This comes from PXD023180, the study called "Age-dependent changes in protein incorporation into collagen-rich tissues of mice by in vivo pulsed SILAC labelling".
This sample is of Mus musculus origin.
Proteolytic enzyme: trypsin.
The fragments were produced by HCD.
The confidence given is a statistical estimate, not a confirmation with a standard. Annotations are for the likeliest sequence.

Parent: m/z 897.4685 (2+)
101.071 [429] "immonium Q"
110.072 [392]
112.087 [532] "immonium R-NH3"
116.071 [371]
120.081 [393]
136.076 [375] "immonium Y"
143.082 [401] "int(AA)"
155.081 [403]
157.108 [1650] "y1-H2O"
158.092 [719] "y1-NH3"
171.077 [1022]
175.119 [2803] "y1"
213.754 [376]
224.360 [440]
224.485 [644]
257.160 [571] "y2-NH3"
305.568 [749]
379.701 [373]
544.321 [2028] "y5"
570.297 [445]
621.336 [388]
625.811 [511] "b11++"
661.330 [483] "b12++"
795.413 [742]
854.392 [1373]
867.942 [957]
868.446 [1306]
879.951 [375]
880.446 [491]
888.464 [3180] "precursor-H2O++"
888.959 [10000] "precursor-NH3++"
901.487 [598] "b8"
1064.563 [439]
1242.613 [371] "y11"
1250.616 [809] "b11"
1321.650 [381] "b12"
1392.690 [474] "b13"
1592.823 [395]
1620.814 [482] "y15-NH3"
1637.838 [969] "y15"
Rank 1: RPAINYSVYGEAAQVR (0.99)
PTMs: none; Precursor error: +0.2 ppm; Bonds covered: 7 of 15; Protein match: Proteoglycan 4 (Prg4, Q9JM99); Residues: 934-949; Protein's organism: Mus musculus; Observed mass: 1792.922 Da